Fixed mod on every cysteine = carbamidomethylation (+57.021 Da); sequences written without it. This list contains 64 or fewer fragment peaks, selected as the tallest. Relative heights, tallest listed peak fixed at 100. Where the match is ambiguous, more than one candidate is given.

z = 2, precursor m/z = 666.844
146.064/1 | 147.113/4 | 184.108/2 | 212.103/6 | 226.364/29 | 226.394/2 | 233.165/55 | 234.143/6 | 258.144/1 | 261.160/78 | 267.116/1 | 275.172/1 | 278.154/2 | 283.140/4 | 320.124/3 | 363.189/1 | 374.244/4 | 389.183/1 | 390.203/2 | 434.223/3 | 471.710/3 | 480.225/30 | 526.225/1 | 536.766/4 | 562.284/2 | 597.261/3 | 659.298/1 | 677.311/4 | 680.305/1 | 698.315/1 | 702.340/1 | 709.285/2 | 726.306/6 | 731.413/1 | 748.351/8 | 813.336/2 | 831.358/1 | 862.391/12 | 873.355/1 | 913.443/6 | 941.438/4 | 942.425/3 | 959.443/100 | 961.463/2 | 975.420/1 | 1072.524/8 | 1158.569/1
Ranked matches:
* FLIPNAS(fo)QAESK [90%]
Mods: formylation on S7; Molecular formula: C59H93N15O20; Calculated monoisotopic mass: 1331.6721 Da; Matched intensity: 83%; Species: Homo sapiens; Measured neutral mass: 1331.673 Da; Residues the ladder does not order: F1-L2
Fragment matches: 147.113 y1, 234.143 y2, 363.189 y3, 434.223 y4, 562.284 y5, 677.311 y6, 748.351 y7, 862.391 y8, 959.443 y9, 480.225 y9++, 1072.524 y10, 536.766 y10++, 261.160 b2, 374.244 b3, 659.298 y6-H2O, 941.438 y9-H2O, 942.425 y9-NH3, 471.710 y9-NH3++, 233.165 a2, 184.108 int. PN-CO, 212.103 int. PN, 283.140 int. PNA, 526.225 int. PNAS(fo)Q, 597.261 int. PNAS(fo)QA

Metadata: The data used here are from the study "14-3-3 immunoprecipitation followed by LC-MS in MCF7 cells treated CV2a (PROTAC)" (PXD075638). The origin of the sample is Homo sapiens. Pan-14-3-3 antibody immunoprecipitation from 1 mg lysate on protein A/G magnetic beads, on-bead trypsin digestion, C18 desalting; nanoLC C18 50 cm, 68 min gradient, Orbitrap Exploris 480, DDA HCD positive mode. Experimental condition: strain: MCF7; material: cells; extract: pan-14-3-3 immunoprecipitation. The digestion used trypsin. Fragmentation was carried out by HCD, with Orbitrap Exploris 480 as the instrument.